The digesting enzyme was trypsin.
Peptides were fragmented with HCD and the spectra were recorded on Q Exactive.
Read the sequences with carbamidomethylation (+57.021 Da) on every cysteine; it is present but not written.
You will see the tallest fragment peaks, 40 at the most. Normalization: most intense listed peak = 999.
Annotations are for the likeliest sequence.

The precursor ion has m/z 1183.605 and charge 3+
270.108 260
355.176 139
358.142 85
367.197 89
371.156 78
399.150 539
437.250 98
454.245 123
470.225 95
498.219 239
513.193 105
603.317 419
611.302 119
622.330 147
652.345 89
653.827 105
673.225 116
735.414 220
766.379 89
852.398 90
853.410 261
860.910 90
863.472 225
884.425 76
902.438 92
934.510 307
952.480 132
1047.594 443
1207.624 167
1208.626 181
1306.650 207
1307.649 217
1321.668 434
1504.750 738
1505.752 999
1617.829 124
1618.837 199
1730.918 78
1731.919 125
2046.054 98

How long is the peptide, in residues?
32 residues in total.

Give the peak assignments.
603.317: y5
766.379: y6
853.410: y7
952.480: y8
1306.650: y11
653.827: y11²⁺
1504.750: y13
1617.829: y14
1730.918: y15
437.250: b4
622.330: b6
735.414: b7
863.472: b8
934.510: b9
1047.594: b10
1207.624: b11
1321.668: b12
270.108: internal-PGD
355.176: internal-PAW
358.142: internal-PEM
367.197: internal-PTPA
399.150: internal-PGDE
454.245: internal-PAWV
498.219: internal-PGDEV
611.302: internal-PGDEVI
652.345: internal-PTPAWV
1208.626: b11 isotope
1307.649: y11 isotope
1505.752: y13 isotope
1618.837: y14 isotope
1731.919: y15 isotope

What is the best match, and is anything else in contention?
HSLVNALQAICNPGDEVIIPTPAWVSYPEMVK
Match confidence: 0.99

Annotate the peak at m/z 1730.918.
The m/z 1730.918 peak is y15, meaning the last 15 residues (IIPTPAWVSYPEMVK), charge 1+.

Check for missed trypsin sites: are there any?
Missed cleavages: none.

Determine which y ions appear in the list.
y5, y6, y7, y8, y11, y13, y14 and y15.

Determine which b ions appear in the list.
b4, b6, b7, b8, b9, b10, b11 and b12.